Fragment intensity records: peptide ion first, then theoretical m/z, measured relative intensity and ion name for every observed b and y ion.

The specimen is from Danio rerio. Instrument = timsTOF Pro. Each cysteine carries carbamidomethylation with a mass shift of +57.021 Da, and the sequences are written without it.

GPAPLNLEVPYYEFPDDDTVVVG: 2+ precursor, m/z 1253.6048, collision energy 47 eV
274.18 = 10 = y3
373.24 = 19 = y4
436.26 = 24 = b5
550.30 = 42 = b6
589.32 = 35 = y6
663.38 = 32 = b7
792.43 = 22 = b8
891.49 = 100 = b9
916.43 = 43 = y9
988.55 = 19 = b10
1063.49 = 17 = y10
1151.61 = 11 = b11
1314.67 = 8 = b12
1443.72 = 8 = b13
1615.72 = 10 = y14

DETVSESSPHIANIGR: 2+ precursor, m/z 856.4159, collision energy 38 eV
232.14 = 23 = y2
245.08 = 41 = b2
345.22 = 65 = y3
346.12 = 96 = b3
445.19 = 55 = b4
459.27 = 24 = y4
530.30 = 23 = y5
532.22 = 55 = b5
643.39 = 62 = y6
661.27 = 9 = b6
748.30 = 100 = b7
780.45 = 53 = y7
835.33 = 20 = b8
877.50 = 24 = y8
964.53 = 24 = y9
1051.56 = 21 = y10
1069.44 = 37 = b10
1180.61 = 40 = y11
1182.53 = 8 = b11
1267.64 = 36 = y12

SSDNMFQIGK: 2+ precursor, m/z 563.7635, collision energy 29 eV
204.13 = 4 = y2
290.10 = 18 = b3
317.22 = 52 = y3
404.14 = 17 = b4
445.28 = 40 = y4
535.18 = 22 = b5
592.35 = 100 = y5
682.25 = 7 = b6
723.39 = 27 = y6
810.31 = 15 = b7
837.43 = 11 = y7
952.46 = 13 = y8
980.41 = 4 = b9
1039.49 = 11 = y9

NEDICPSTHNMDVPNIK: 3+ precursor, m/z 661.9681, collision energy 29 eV
244.09 = 38 = b2
359.12 = 50 = b3
471.29 = 26 = y4
472.20 = 45 = b4
534.27 = 52 = y9++
570.36 = 23 = y5
628.31 = 50 = y11++
632.23 = 31 = b5
676.84 = 100 = y12++
685.39 = 14 = y6
756.85 = 66 = y13++
813.39 = 28 = y14++
816.43 = 18 = y7
862.85 = 39 = b15++
870.91 = 54 = y15++
930.47 = 6 = y8
935.43 = 38 = y16++
1067.53 = 18 = y9

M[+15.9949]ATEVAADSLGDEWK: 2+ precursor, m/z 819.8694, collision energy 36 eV
219.08 = 11 = b2
320.13 = 24 = b3
333.19 = 64 = y2
449.17 = 57 = b4
462.23 = 43 = y3
548.24 = 82 = b5
577.26 = 24 = y4
619.28 = 24 = b6
634.28 = 22 = y5
690.31 = 25 = b7
747.37 = 59 = y6
805.34 = 22 = b8
834.40 = 24 = y7
892.37 = 25 = b9
949.43 = 10 = y8
1005.46 = 31 = b10
1020.46 = 63 = y9
1091.50 = 100 = y10
1190.57 = 29 = y11
1420.66 = 14 = y13

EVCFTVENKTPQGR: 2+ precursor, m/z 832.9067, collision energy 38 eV
389.15 = 45 = b3
457.25 = 89 = y4
558.30 = 100 = y5
637.27 = 50 = b5
686.39 = 61 = y6
736.33 = 42 = b6
800.44 = 88 = y7
929.48 = 32 = y8
1028.55 = 14 = y9
1107.51 = 12 = b9
1129.60 = 28 = y10
1305.61 = 14 = b11
1436.70 = 54 = y12